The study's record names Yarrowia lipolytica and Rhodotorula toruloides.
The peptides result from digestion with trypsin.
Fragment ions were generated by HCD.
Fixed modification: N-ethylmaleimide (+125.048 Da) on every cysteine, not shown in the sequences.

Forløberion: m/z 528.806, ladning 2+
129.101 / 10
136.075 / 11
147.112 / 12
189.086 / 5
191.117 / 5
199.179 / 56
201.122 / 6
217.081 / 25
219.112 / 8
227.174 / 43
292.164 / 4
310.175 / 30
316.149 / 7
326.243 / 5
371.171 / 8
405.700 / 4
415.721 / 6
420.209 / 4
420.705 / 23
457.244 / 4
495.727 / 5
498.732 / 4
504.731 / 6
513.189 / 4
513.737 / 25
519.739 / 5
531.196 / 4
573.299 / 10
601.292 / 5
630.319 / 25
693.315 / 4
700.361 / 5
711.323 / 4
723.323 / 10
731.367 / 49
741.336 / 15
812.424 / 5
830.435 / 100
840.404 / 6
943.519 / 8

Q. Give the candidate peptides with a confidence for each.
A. IIVTGPQGSGK
Conf.: high

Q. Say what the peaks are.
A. y1-H2O at 129.101; y1 at 147.112; a2 at 199.179; VT internal at 201.122; b2 at 227.174; b3 at 326.243; y9 2+ at 415.721; y6 at 573.299; y7 at 630.319; y8 at 731.367; y9-H2O at 812.424; y9 at 830.435; y10 at 943.519